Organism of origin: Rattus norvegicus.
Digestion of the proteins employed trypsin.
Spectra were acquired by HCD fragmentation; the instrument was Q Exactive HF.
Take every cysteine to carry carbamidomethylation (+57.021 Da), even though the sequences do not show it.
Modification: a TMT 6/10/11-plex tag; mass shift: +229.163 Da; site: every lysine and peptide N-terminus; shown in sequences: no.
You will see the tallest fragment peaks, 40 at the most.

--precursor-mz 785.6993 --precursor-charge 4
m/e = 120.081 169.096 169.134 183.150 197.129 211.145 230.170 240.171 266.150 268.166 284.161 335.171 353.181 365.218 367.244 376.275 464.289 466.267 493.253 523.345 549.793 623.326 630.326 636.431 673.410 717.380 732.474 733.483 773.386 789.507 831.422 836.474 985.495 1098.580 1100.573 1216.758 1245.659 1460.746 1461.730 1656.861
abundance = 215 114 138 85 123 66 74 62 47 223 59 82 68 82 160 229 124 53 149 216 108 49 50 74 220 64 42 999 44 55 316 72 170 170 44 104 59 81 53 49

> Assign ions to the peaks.
376.275 is y1 +K | 523.345 is y2 +F | 636.431 is y3 +L | 733.483 is y4 +P | 367.244 is y4^2 | 1216.758 is y9 | 717.380 is b4 | 831.422 is b5 +N | 985.495 is b7 +PG | 1098.580 is b8 +L | 1245.659 is b9 +F | 1460.746 is b11 +SQ | 1656.861 is b13 +PV | 169.096 is PA internal | 169.134 is PV-28 internal | 183.150 is IP-28 internal | 197.129 is PV internal | 211.145 is IP internal | 266.150 is PVS-18 internal | 268.166 is PGL internal | 284.161 is PVS internal | 365.218 is PVPA internal | 464.289 is PVPAV internal | 630.326 is PGLFSQ internal | 120.081 is F immonium | 230.170 is tag ion

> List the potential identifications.
- EWATNPGLFSQPVPAVPVSSIPLFK | 0.99

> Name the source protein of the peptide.
Ngfi-A binding protein 2, isoform CRA_a (Nab2, A6HQW5), residues 105 to 129.

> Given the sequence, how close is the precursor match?
The m/z calculates to 785.6954, so the error is +5.0 ppm.

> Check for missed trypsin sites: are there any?
There are none.

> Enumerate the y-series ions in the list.
y1, y2, y3, y4 and y9.